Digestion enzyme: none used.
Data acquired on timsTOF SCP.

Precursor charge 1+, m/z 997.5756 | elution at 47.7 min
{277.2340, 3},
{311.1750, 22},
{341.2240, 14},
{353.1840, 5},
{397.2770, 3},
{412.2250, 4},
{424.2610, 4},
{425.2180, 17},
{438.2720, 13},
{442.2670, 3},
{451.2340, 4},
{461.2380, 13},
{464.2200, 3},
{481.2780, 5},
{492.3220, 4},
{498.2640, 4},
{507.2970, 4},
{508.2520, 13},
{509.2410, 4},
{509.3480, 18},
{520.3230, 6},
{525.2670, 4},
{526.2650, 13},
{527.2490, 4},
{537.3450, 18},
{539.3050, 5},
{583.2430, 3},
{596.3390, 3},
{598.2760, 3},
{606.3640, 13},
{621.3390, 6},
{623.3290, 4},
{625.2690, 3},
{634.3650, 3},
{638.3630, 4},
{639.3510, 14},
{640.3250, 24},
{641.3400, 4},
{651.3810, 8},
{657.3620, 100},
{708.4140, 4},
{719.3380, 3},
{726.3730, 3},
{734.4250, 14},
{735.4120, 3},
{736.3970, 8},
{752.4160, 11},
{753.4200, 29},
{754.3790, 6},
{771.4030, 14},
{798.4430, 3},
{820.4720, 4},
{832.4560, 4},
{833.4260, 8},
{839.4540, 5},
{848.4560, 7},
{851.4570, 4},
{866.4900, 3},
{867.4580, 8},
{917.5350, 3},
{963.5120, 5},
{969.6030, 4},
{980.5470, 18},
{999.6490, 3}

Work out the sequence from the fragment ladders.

The precursor ion (m/z 997.5756, charge 1+) has a neutral mass of 996.568 Da.

y series, C-terminal end first, starting from the mass of water plus a proton (19.018):
y? 461.2380: +442.2202 = a gap, not read here
y? 657.3620: +196.1240 = a gap that could be P + V
y? 771.4030: +114.0410 = N
From the final y ion to the whole peptide (MH+): 226.17 = perhaps L/I + L/I

Stepping through the b ions from the N-terminus, beginning from a proton (1.007):
b? 341.2240: +340.2167 = a gap, not read here
b? 438.2720: +97.0480 = P
b? 537.3450: +99.0730 = V
b? 651.3810: +114.0360 = N
b? 752.4160: +101.0350 = T
Last b -> MH+ - H2O (whole peptide): 227.15 = a gap that could be A + R, or K + V

Putting the steps together: [gap 226.17]NPVNT[gap 227.15]. This is not a full sequence.

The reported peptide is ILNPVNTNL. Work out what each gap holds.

Gap 226.17 -> IL (226.168)
Gap 227.15 -> NL (227.127)
The whole peptide comes to 996.560 Da, against 996.568 measured.

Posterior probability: 0.99
Assignments: y4 461.24, y6 657.36, y7 771.40, b3 341.22, b4 438.27, b5 537.35, b6 651.38, b7 752.42, b8 866.49, y6-18 639.35, y6-17 640.33, y7-17 754.38, y8-17 867.46, b5-17 520.32, b6-17 634.37, b7-18 734.43, b7-17 735.41, b8-18 848.46, a5 509.35, precursor-17 980.55, internal-NPV 311.18, internal-PVNT 412.23, internal-LNPV 424.26, internal-NPVN 425.22, internal-PVNTN 526.27